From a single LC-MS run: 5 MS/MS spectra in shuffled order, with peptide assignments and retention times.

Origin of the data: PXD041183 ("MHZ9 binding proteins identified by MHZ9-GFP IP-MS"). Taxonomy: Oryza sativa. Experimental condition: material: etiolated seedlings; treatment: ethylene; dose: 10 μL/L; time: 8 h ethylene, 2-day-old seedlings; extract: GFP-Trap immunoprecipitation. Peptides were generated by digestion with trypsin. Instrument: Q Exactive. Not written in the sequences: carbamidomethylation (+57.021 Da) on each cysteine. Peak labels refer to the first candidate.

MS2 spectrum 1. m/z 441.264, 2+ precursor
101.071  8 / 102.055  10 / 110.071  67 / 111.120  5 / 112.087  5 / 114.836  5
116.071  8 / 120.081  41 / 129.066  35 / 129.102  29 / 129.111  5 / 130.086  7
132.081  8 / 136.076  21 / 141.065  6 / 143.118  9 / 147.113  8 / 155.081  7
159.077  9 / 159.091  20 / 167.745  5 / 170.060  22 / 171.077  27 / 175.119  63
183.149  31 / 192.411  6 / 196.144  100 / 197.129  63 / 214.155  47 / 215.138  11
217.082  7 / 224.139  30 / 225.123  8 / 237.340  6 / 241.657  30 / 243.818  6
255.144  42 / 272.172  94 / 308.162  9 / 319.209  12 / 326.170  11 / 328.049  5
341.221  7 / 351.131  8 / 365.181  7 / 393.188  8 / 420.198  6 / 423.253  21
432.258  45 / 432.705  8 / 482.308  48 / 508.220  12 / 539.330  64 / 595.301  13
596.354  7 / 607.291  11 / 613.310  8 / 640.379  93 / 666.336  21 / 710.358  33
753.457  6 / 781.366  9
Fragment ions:
- 175.119: y1
- 272.172: y2
- 482.308: y4
- 241.657: y4^2
- 539.330: y5
- 640.379: y6
- 753.457: y7
- 255.144: y2-NH3
- 224.139: b2-H2O
- 225.123: b2-NH3
- 326.170: b3-NH3
- 101.071: a1
- 214.155: a2
- 432.258: precursor-H2O^2
- 141.065: internal TG-H2O
- 155.081: internal GP
- 159.077: internal TG
- 197.129: internal LT-H2O
- 215.138: internal LT
- 112.087: immonium R-NH3
ID: QLTGPIPR
ID confidence: 99%
Could also be: none found
RT (min): 26.8

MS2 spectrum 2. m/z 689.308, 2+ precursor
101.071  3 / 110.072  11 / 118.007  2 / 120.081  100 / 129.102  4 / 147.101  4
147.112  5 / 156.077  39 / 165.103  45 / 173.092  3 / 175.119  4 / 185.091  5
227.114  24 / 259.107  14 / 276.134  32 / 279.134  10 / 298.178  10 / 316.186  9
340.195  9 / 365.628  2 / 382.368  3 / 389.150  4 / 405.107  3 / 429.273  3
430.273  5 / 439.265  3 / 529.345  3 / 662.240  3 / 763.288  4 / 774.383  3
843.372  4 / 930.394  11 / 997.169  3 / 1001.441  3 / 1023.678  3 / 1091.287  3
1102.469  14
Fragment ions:
- 156.077: y1
- 227.114: y2
- 340.195: y3
- 439.265: y4
- 843.372: y7
- 930.394: y8
- 1001.441: y9
- 1102.469: y10
- 276.134: b2
- 259.107: b2-NH3
- 173.092: internal TA
- 389.150: internal CEV
- 405.107: internal DCE
- 101.071: immonium Q
- 110.072: immonium H
- 120.081: immonium F
ID: FQTASDCEVIAH
ID confidence: 99%
Could also be: none found
RT (min): 27.4

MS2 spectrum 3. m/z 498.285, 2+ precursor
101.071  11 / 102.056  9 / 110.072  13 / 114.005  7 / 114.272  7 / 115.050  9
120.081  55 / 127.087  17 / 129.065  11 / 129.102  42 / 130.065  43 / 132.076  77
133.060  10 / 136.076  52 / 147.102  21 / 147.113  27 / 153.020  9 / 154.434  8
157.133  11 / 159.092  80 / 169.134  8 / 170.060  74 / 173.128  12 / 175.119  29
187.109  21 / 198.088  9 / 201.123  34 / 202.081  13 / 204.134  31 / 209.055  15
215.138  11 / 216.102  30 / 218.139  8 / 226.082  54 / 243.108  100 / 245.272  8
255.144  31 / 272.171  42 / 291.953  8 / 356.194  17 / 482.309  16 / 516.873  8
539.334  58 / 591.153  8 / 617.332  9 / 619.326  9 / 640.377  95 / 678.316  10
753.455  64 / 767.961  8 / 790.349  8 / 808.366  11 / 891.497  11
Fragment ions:
- 175.119: y1
- 272.171: y2
- 482.309: y4
- 539.334: y5
- 640.377: y6
- 753.455: y7
- 243.108: b2
- 356.194: b3
- 255.144: y2-NH3
- 226.082: b2-NH3
- 101.071: immonium Q
ID: NQLTGPIPR
ID confidence: 99%
Could also be: none found
RT (min): 27.7

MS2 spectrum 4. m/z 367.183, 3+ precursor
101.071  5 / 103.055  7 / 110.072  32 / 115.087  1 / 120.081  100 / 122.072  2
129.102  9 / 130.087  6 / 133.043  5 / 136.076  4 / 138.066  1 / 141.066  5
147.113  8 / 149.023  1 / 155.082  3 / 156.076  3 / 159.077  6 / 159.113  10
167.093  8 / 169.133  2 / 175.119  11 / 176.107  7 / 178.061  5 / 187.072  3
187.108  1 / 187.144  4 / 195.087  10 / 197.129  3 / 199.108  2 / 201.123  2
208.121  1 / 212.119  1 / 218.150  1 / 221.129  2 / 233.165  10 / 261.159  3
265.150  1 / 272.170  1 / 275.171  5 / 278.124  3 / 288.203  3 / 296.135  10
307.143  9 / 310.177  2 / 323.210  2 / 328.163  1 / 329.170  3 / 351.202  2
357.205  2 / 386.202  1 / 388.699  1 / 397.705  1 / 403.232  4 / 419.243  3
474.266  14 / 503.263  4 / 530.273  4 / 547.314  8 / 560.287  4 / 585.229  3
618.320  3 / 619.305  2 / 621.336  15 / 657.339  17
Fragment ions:
- 147.113: y1
- 307.143: y2
- 503.263: y4
- 560.287: y5
- 657.339: y6
- 329.170: y6^2
- 397.705: y7^2
- 129.102: y1-H2O
- 130.087: y1-NH3
- 221.129: a2
- 141.066: internal TG-H2O
- 155.082: internal PG
- 159.077: internal TG
- 167.093: internal GH-CO
- 169.133: internal PV-CO
- 195.087: internal GH
- 197.129: internal PV
- 278.124: internal TGH-H2O
- 296.135: internal TGH
- 351.202: internal PGPV
- 110.072: immonium H
- 120.081: immonium F
- 133.043: immonium C(cam)
ID: FTGHPGPVCK
ID confidence: 99%
Could also be: none found
RT (min): 15.6

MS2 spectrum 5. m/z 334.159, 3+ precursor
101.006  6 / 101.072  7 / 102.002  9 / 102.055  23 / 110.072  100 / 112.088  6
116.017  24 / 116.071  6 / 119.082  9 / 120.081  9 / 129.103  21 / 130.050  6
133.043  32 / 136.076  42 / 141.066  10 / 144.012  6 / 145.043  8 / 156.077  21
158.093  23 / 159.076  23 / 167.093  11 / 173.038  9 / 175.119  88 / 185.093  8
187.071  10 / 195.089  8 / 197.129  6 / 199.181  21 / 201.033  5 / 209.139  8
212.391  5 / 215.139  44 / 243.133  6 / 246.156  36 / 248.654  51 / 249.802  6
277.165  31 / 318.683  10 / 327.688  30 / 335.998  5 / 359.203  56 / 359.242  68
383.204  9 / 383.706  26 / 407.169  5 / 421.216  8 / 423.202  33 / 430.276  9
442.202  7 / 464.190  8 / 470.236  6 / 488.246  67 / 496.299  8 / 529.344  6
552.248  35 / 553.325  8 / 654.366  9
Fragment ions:
- 175.119: y1
- 246.156: y2
- 359.242: y3
- 496.299: y4
- 248.654: y4^2
- 553.325: y5
- 277.165: y5^2
- 654.366: y6
- 327.688: y6^2
- 158.093: y1-NH3
- 318.683: y6-H2O^2
- 383.204: y7-H2O^2
- 133.043: a1
- 141.066: internal TG-H2O
- 159.076: internal TG
- 167.093: internal GH-CO
- 187.071: internal GE
- 195.089: internal GH
- 102.055: immonium E
- 110.072: immonium H
- 112.088: immonium R-NH3
ID: CGETGHIAR
ID confidence: 98%
Could also be: none found
RT (min): 10.8